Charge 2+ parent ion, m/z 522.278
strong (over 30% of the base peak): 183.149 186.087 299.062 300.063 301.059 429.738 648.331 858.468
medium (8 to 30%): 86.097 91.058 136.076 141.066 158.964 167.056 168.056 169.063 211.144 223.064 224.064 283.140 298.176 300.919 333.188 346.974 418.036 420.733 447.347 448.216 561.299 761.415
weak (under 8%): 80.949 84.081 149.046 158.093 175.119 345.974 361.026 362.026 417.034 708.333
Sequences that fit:
  ANPLSLDSAR - near certain, 99%
PTMs: none; Elemental formula: C43H74N14O16; Explained intensity: 60%; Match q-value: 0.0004; Source protein: Insulin receptor substrate 4 (IRS4, O14654)
Peak labels:
86.10	L/I immonium
158.09	a2
169.06	b2-NH3
175.12	y1
183.15	internal PL-CO
186.09	b2
211.14	internal PL
283.14	b3
298.18	internal PLS
333.19	y3
420.73	y8-H2O++
429.74	y8++
448.22	y4
561.30	y5
648.33	y6
761.42	y7
858.47	y8

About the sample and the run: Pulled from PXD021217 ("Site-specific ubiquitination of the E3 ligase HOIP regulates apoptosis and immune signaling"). In terms of species, the sample is from Homo sapiens. Experimental condition: strain: HEK293T; material: cells; extract: GST-linear TUBE pulldown, in-gel tryptic digest. enzyme=trypsin. Instrument: Q Exactive (fragmentation by HCD).